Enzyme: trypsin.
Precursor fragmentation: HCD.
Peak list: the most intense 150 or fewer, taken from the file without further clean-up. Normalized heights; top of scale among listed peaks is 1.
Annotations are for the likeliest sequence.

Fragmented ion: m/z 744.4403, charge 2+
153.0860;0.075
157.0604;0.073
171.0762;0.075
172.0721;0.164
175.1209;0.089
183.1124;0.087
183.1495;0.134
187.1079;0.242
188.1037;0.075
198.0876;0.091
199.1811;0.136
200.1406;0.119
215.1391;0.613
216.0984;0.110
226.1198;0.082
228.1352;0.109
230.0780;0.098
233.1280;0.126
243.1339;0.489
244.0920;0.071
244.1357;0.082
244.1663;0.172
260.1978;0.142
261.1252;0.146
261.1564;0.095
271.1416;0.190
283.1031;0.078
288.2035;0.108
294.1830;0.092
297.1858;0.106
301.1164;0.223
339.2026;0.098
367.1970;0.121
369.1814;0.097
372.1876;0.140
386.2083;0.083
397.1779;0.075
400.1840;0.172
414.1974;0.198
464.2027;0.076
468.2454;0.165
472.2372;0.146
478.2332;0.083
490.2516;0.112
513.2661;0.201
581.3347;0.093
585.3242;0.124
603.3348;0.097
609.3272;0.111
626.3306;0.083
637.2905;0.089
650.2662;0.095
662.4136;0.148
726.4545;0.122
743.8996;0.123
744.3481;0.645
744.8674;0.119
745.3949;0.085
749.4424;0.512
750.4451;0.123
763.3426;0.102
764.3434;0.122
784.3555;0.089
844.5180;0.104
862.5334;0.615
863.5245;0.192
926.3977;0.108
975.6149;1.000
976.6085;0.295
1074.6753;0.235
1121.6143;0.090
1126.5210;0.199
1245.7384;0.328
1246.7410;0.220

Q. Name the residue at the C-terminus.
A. Lysine (K)

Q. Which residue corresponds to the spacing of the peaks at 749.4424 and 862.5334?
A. Difference 113.0910, in line with leucine or isoleucine (L/I) (residue mass 113.0841).

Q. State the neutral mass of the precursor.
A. Neutral mass = 2 × (m/z − 1.00728) = 1486.866 Da.

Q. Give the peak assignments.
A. 260.1978 y2 +IK, 662.4136 y6, 749.4424 y7 +S, 862.5334 y8 +I, 975.6149 y9 +L, 1074.6753 y10 +V, 1245.7384 y12 +GN, 243.1339 b2 +IE, 414.1974 b4 +GN, 513.2661 b5 +V, 844.5180 y8-H2O, 397.1779 b4-NH3, 609.3272 b6-NH3, 215.1391 a2, 172.0721 internal GN, 271.1416 internal GNV, 283.1031 internal EGN-H2O, 301.1164 internal EGN, 400.1840 internal EGNV, 244.1357 b2 M+1, 750.4451 y7 M+1, 1246.7410 y12 M+1

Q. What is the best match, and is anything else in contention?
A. IEGNVLISSTTIIK, probability 0.99